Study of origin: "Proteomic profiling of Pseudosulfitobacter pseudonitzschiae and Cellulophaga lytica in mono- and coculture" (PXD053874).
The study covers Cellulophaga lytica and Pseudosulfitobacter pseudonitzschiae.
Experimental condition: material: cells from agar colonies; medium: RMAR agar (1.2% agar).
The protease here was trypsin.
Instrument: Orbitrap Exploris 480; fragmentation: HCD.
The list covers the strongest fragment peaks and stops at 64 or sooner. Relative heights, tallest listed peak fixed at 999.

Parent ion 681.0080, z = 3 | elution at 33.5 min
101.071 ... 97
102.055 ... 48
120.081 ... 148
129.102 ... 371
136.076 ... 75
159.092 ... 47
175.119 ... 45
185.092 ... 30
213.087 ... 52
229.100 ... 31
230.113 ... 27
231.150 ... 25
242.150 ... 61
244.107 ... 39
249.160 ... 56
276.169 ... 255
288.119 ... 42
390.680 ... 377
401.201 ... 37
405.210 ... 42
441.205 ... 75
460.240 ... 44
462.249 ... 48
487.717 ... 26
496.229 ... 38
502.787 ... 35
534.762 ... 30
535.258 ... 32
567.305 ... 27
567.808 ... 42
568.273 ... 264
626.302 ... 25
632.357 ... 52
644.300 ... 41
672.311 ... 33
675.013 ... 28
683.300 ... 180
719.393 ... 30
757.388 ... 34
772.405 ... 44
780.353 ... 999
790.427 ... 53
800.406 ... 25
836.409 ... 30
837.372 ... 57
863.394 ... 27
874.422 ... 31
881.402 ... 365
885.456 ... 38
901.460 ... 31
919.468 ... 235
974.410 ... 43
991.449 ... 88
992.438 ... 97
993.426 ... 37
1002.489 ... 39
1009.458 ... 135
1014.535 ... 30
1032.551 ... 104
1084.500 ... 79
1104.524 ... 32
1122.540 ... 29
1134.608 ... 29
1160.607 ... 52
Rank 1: FKWGLSAELQTPDYETR
Certainty: very strong
PTMs: none; Chemical formula: C93H137N23O29; Calculated monoisotopic mass: 2039.9953 Da; Precursor mass error: +3.4 ppm; Share of listed intensity explained: 78%; Backbone bonds with an ion: 13 of 16; Source protein: Chromosomal replication initiator protein DnaA (dnaA, F0REP4); Residues: 294-310; Protein's organism: Cellulophaga lytica
Explained peaks:
  101.071 immonium Q
  102.055 immonium E
  120.081 immonium F
  136.076 immonium Y
  159.092 immonium W
  175.119 y1
  185.092 int(PD-CO)
  213.087 int(PD)
  230.113 int(QT)
  242.150 int(LQ)
  244.107 int(WG)
  276.169 b2
  288.119 int(SAE)
  390.680 y6²⁺
  401.201 int(LSAE)
  405.210 y3
  441.205 y7²⁺
  460.240 b8²⁺
  462.249 b3
  496.229 y8-H2O²⁺
  568.273 y4
  626.302 y10²⁺
  632.357 b5
  683.300 y5
  719.393 b6
  780.353 y6
  790.427 b7
  863.394 y7-H2O
  874.422 b15-H2O²⁺
  881.402 y7
  901.460 b8-H2O
  919.468 b8
  991.449 y8-H2O
  992.438 y8-NH3
  1009.458 y8
  1014.535 b9-H2O
  1032.551 b9
  1104.524 y9-H2O
  1122.540 y9
  1160.607 b10